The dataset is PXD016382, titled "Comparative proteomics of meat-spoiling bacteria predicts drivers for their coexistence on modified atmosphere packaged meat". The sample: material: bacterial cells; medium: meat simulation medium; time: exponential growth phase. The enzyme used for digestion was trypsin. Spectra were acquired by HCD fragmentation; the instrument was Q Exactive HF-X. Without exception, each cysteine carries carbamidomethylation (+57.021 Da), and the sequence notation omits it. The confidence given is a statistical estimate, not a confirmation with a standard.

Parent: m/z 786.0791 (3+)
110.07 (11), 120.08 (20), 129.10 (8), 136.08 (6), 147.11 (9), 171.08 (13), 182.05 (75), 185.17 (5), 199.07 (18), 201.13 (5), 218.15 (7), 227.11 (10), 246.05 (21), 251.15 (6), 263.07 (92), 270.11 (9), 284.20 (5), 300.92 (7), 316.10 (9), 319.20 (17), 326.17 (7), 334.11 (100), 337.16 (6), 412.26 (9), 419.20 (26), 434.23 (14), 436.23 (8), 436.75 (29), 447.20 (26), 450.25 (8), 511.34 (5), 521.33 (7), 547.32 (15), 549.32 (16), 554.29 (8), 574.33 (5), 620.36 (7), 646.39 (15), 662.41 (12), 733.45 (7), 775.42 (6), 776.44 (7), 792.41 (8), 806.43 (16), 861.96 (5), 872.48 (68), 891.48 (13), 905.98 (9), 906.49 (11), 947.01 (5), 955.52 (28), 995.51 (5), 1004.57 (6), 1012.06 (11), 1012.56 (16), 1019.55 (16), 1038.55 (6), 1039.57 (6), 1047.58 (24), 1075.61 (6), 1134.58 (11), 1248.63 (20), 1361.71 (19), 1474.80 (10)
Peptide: DM[Oxidation]AIVAQHLLNDFPEVLDTAK
Posterior probability: 99%
Could also be: none close
Modified residues: oxidation on M2 | Formula: C104H166N26O34S | Monoisotopic mass: 2355.1780 Da | Share of listed intensity explained: 77% | Source protein: serine-type D-Ala-D-Ala carboxypeptidase (RAK27_15080, A0AAW9K5Y1) | Residues whose order the peaks leave open: D1-M2, A6-Q7
Marked peaks:
- 334.11: b3
- 263.07: b2
- 872.48: y8
- 436.75: y8++
- 955.52: y17++
- 419.20: a4
- 447.20: b4
- 1047.58: y19++
- 120.08: immonium F
- 1248.63: y11
- 1361.71: y12
- 199.07: b2-CH4SO
- 319.20: y3
- 1019.55: y9
- 1012.56: y18++ isotope
- 806.43: y14++
- 547.32: y5
- 646.39: y6
- 434.23: y4
- 906.49: y16++ isotope
- 1012.06: y18++
- 1134.58: y10
- 110.07: immonium H
- 227.11: internal-PE
- 1474.80: y13
- 412.26: internal-IVAQ
- 270.11: b3-CH4SO
- 147.11: y1
- 905.98: y16++
- 316.10: b3-H2O
- 450.25: internal-AQHL
- 129.10: y1-H2O
- 436.23: internal-VAQH
- 554.29: internal-PEVLD
- 326.17: internal-PEV
- 218.15: y2
- 337.16: internal-AQH
- 775.42: y7
- 251.15: internal-HL
- 284.20: internal-AIV
- 947.01: y17-NH3++
- 995.51: b9
- 201.13: y2-NH3
- 861.96: y15-NH3++